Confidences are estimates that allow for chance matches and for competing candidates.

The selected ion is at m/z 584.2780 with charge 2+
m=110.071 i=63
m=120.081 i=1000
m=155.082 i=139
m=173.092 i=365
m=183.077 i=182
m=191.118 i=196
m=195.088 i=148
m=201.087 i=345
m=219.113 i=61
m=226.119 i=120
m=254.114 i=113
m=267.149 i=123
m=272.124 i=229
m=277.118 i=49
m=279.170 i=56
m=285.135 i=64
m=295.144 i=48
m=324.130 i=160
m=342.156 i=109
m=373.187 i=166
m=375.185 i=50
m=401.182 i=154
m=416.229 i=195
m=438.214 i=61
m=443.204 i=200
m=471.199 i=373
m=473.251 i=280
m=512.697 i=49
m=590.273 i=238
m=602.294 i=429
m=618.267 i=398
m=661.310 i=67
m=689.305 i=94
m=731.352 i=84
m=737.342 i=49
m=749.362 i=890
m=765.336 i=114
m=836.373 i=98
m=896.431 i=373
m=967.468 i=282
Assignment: EAAFFEGHFL [99%]
Modifications: none | Formula: C57H74N12O15 | Monoisotopic mass: 1166.5397 Da | Precursor mass error: +1.5 ppm | Backbone bonds with an ion: 7 of 9 | Taxon: Homo sapiens | Neutral mass: 1166.541 Da | Order taken from the database: E1-A2, F9-L10
Fragment ions:
110.071  imm(H)
120.081  imm(F)
173.092  a2
183.077  b2-H2O
191.118  internal AF-CO
195.088  internal GH
201.087  b2
219.113  internal AF
254.114  b3-H2O
267.149  internal FF-CO
272.124  b3
277.118  internal FE
279.170  y2
285.135  internal HF
295.144  internal FF
324.130  internal EGH
342.156  internal GHF
375.185  y6 2+
401.182  b4-H2O
416.229  y3
471.199  internal FEGH
473.251  y4
602.294  y5
731.352  y6-H2O
749.362  y6
896.431  y7
967.468  y8

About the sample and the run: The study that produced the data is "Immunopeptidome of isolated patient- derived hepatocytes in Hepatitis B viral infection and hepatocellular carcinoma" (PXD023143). The sample under study is from Homo sapiens. Sample details: extract: HLA-I bound peptides (immunoprecipitation). The peptides were measured without protease digestion. Instrument = Orbitrap Fusion Lumos; fragmentation = HCD.